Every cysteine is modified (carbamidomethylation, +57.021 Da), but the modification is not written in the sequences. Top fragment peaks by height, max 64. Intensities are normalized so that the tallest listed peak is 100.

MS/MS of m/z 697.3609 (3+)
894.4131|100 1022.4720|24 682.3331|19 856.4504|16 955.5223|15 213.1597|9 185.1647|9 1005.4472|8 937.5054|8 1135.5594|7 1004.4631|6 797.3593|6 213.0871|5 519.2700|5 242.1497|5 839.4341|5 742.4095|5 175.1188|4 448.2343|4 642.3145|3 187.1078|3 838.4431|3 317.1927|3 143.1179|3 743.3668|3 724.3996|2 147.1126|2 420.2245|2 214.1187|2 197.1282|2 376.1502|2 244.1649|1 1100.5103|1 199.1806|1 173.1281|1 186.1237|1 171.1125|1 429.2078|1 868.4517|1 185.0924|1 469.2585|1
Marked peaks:
m/z 175.1188: y1 +R
m/z 317.1927: y3 +AA
m/z 448.2343: y4 +M
m/z 519.2700: y5 +A
m/z 682.3331: y6 +Y
m/z 797.3593: y7 +D
m/z 894.4131: y8 +P
m/z 1022.4720: y9 +Q
m/z 1135.5594: y10 +I
m/z 213.1597: b2 +VL
m/z 742.4095: b8
m/z 856.4504: b9 +N
m/z 955.5223: b10 +V
m/z 1004.4631: y9-H2O
m/z 1005.4472: y9-NH3
m/z 724.3996: b8-H2O
m/z 838.4431: b9-H2O
m/z 937.5054: b10-H2O
m/z 185.1647: a2
m/z 185.0924: internal PD-CO
m/z 186.1237: internal NV-CO
m/z 213.0871: internal PD
m/z 214.1187: internal NV
m/z 242.1497: internal IQ
m/z 376.1502: internal PDY
Proposed peptide: VLTGTGNVNVIQPDYAMAAR
How sure: very strong, 99%
Modifications: none | Error: -0.8 ppm | Cleavages seen: 12 of 19 | From protein: Mitochondrial ribosome-associated GTPase 1 (Mtg1, Q8R2R6) | Protein positions: 283-302 | Measured neutral mass: 2089.061 Da

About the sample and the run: The sample is from Mus musculus. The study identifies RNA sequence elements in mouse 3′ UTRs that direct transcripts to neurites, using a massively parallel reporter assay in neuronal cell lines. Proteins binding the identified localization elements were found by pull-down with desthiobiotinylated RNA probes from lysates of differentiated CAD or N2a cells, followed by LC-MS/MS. Sample conditions: material: RNA pull-down eluate from differentiated neuronal cell lysate; extract: desthiobiotinylated RNA affinity purification. The proteins were cleaved with trypsin. Data were collected on Q Exactive HF. Peaks come from MaxQuant's processed lists, in which most multiply charged fragments are given as 1+.